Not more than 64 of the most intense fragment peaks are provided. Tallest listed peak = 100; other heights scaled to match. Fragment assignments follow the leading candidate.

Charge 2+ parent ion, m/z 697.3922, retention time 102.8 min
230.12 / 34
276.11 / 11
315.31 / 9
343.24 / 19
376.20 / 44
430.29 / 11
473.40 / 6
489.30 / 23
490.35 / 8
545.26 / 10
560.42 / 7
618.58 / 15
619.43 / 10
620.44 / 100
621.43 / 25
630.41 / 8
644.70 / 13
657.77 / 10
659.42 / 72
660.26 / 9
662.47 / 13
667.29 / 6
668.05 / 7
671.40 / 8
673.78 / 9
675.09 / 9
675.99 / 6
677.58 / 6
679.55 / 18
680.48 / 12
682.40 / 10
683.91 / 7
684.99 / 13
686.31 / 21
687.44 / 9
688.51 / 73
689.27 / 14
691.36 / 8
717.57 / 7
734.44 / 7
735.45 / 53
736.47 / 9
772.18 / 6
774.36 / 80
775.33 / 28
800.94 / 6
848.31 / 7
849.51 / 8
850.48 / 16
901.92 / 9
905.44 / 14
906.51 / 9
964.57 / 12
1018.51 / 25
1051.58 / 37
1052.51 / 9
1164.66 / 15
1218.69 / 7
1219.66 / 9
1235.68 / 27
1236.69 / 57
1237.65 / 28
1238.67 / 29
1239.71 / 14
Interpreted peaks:
ion	m/z
y1 +K(tmt)	376.20
y2 +L	489.30
y3 +M	620.44
y4 +D	735.45
y5 +D	850.48
y6 +N	964.57
y7 +S	1051.58
b1 +(tmt)-L	343.24
b2 +S	430.29
b4 +ND	659.42
b5 +D	774.36
b6 +M	905.44
b7 +L	1018.51
y4-H2O	717.57
a1	315.31
parent-H2O++	688.51
y2 iso1	490.35
y3 iso1	621.43
b4 iso1	660.26
y4 iso1	736.47
b5 iso1	775.33
b6 iso1	906.51
y7 iso1	1052.51
Match: (tmt)-LSNDDMLK(tmt) (99%)
Mods: a TMT 6/10/11-plex tag on the N-terminus and a TMT 6/10/11-plex tag on K8
Elemental formula: C54[13C]8H106N12[15N]2O19S
Error: +0.7 ppm
Share of listed intensity explained: 57%
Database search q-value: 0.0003
From protein: Dedicator of cytokinesis protein 9 (DOCK9, Q9BZ29)
Location: 557-564
Species: Homo sapiens
Neutral mass: 1392.770 Da

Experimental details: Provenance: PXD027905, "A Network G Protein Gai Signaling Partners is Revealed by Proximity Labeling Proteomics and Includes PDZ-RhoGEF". Sample organism: Homo sapiens. The proteins had been digested by trypsin. Peptides were fragmented with CID and the spectra were recorded on Orbitrap Fusion. Expect fragment mass errors of up to 0.5 m/z.